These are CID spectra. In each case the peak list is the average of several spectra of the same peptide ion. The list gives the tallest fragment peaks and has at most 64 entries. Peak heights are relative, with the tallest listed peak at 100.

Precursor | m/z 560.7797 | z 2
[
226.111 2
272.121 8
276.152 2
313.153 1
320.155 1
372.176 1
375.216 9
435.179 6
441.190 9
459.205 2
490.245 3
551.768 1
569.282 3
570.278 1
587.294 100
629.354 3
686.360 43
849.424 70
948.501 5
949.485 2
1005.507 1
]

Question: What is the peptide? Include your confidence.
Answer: DGVYVPDVEK
Conf.: 0.99

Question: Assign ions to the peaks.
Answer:
mz,ion
276.152,y2
375.216,y3
490.245,y4
587.294,y5
686.360,y6
849.424,y7
948.501,y8
1005.507,y9
272.121,b3
435.179,b4
569.282,y5-18
570.278,y5-17
551.768,parent-18(2+)
320.155,internal GVY
441.190,internal PDVE